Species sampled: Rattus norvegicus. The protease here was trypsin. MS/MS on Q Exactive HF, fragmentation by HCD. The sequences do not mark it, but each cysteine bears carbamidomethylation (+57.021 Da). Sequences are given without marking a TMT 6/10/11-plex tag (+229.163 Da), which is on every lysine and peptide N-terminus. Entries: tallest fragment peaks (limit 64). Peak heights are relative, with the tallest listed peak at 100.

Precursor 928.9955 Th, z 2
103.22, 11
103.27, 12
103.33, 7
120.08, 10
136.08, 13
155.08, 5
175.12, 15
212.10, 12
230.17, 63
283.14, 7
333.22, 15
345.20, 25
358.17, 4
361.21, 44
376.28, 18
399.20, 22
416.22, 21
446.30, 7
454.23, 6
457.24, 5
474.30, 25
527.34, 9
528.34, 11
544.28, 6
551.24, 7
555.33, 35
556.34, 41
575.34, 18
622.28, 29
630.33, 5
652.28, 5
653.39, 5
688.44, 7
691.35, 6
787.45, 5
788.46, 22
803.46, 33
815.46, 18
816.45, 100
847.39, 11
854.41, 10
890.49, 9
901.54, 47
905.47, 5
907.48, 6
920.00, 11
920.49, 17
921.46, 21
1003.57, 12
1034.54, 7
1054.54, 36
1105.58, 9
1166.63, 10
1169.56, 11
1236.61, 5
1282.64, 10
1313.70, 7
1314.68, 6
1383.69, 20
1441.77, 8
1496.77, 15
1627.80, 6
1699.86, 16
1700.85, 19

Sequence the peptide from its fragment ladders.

Precursor at m/z 928.9955 and 2+, hence neutral mass 1855.976 Da.

The y ladder begins at 19.018 (water plus a proton) and is read from the C-terminus:
y1 175.12: +156.10 = R
y? 416.22: +241.10 = a gap that this step does not resolve
y? 544.28: +128.06 = Q
y? 691.35: +147.07 = F
y? 854.41: +163.06 = Y
y? 1054.54: +200.13 = tentatively L/I + S, or T + V, order unknown
y? 1169.56: +115.02 = D
y? 1282.64: +113.08 = L/I
y? 1383.69: +101.05 = T
y? 1496.77: +113.08 = L/I
MH+ - last y ion: 360.21 = M with the terminal +229.16

From a start of one proton (1.007), the b ions read from the N-terminal end:
b1 361.21: +360.20 = M with the terminal +229.16
b2 474.30: +113.09 = L/I
b3 575.34: +101.04 = T
b4 688.44: +113.10 = L/I
b5 803.46: +115.02 = D
b6 890.49: +87.03 = S
b7 1003.57: +113.08 = L/I
b8 1166.63: +163.06 = Y
b9 1313.70: +147.07 = F
b10 1441.77: +128.07 = Q

These steps get as far as MLTLDSLYFQ<gap 241.10>R, leaving the gaps open. Any L could be I.

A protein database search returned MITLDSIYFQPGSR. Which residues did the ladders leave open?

PGS weighs 241.106, for the gap of 241.10.
The whole peptide comes to 1855.971 Da, against 1855.976 measured.

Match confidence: 99%
Assignments: cleaved tag 230.17, b1 361.21, y9 1054.54, b5 803.46, b2 474.30, y4-NH3 399.20, y4 416.22, y12 1383.69, b3 575.34, precursor-NH3++ 920.49, a1 333.22, y13 1496.77, y1 175.12, imm(Y) 136.08, b7 1003.57, precursor-H2O++ 920.00, y10 1169.56, b8 1166.63, y7 854.41, y11 1282.64, imm(F) 120.08, b6 890.49, b10 1441.77, b4 688.44, internal-QPG 283.14, b9 1313.70, a2 446.30, y5 544.28, y6 691.35, internal-PG 155.08